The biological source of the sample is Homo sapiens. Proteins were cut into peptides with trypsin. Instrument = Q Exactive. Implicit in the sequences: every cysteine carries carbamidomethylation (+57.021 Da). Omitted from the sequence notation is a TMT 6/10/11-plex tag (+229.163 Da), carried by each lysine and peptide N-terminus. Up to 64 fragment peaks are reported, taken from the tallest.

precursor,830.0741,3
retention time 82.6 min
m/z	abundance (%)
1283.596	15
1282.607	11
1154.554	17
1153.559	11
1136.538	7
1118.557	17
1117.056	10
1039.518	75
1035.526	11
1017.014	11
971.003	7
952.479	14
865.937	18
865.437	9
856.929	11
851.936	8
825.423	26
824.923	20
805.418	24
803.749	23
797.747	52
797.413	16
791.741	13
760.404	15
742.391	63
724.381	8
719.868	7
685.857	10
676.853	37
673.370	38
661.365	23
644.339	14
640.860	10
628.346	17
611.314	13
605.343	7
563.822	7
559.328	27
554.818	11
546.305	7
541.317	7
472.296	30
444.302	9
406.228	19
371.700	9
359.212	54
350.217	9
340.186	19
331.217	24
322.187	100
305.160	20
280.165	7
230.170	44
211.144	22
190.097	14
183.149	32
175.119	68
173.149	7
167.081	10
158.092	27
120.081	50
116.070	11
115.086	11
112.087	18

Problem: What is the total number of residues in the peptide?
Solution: Residue count: 19.

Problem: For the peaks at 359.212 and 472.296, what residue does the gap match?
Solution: Observed difference: 113.084. Matching residue: leucine or isoleucine (L/I). Residue mass: 113.084.

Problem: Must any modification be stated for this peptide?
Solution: Yes, this peptide carries phosphorylation on S5.

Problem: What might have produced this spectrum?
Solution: ELSNS[Phospho]PLRENSFGSPLEFR
Estimated confidence: confident, 99%

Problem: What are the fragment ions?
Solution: 322.187 is y2 | 1039.518 is y9 | 175.119 is y1 | 742.391 is b5-H3PO4 | 359.212 is b1 | 120.081 is immonium F | 230.170 is cleaved tag | 673.370 is b4 | 183.149 is int. PL-CO | 472.296 is b2 | 158.092 is y1-NH3 | 559.328 is b3 | 825.423 is y14^2 M+1 | 805.418 is y7 | 331.217 is a1 | 661.365 is y5 | 211.144 is int. PL | 824.923 is y14^2 | 305.160 is y2-NH3 | 340.186 is int. PLE | 112.087 is immonium R-NH3 | 797.413 is prec-H3PO4^3 | 952.479 is y8 | 644.339 is y5-NH3 | 1282.607 is y11 | 1153.559 is y10 | 554.818 is b8-H3PO4^2 | 865.437 is b14-H3PO4^2 | 444.302 is a2 | 1136.538 is y10-NH3 | 541.317 is b3-H2O | 546.305 is y4-H2O

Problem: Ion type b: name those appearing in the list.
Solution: b1, b2, b3 and b4.

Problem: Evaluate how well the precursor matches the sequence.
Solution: The calculated m/z comes out at 830.0739, for an error of +0.3 ppm.

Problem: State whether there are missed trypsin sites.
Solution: No cut occurred after R8, so the count is 1.